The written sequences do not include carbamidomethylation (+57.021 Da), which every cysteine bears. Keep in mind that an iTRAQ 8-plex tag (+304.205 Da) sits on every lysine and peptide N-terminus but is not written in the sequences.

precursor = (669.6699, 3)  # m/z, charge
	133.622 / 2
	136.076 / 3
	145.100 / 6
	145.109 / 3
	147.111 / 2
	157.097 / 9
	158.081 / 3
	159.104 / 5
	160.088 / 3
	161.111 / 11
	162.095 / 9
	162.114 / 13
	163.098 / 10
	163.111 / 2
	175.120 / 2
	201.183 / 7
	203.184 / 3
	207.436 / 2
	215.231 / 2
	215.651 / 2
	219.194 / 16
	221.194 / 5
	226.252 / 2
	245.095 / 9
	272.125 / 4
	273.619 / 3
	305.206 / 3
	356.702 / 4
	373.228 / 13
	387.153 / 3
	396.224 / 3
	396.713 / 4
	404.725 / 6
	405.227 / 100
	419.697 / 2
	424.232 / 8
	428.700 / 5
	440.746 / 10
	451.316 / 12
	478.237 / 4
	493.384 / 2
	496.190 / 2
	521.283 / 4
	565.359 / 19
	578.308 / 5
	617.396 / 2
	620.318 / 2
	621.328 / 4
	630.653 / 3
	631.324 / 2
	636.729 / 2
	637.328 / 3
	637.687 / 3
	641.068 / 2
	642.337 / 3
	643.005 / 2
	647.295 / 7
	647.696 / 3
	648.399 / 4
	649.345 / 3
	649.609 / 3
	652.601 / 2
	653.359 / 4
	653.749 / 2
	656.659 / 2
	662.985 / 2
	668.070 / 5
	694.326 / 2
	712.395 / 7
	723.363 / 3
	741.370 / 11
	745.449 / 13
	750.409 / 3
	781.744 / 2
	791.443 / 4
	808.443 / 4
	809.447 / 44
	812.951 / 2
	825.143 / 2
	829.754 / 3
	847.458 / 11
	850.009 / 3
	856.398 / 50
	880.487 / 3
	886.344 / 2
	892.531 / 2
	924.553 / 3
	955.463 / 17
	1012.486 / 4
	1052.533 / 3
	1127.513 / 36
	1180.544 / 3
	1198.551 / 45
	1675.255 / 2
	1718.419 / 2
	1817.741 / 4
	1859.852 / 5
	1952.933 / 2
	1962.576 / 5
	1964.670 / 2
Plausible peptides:
- SEGYDVGDAPM(ox)NK: confident, 99%
Elemental formula: C71[13C]14H135N21[15N]2O30S; Monoisotopic mass: 2005.9876 Da; Precursor error: +0.1 ppm; Explained intensity: 62%; Observed mass: 2005.988 Da; Order not fixed by the main ion series: S1-E2
Fragment annotation: [(405.227, "y4²⁺"), (856.398, "b5"), (1198.551, "b9"), (809.447, "y4"), (1127.513, "b8"), (565.359, "y2"), (955.463, "b6"), (745.449, "y4-CH4SO"), (373.228, "y4-CH4SO²⁺"), (451.316, "y1"), (741.370, "b4"), (440.746, "y5²⁺"), (157.097, "int VG"), (245.095, "int PM(ox)"), (712.395, "y3"), (578.308, "b3"), (272.125, "int DVG"), (1012.486, "b7"), (396.713, "y4-NH3²⁺"), (648.399, "y3-CH4SO"), (521.283, "b2"), (356.702, "y3²⁺"), (791.443, "y4-H2O"), (1052.533, "y7"), (136.076, "Imm-Y"), (1180.544, "b9-H2O"), (387.153, "int DVGD"), (723.363, "b4-H2O"), (880.487, "y5")]

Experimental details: Sample: Phaeodactylum tricornutum. The sample: material: cells; fraction: fraction 2. Recorded on LTQ Orbitrap Velos.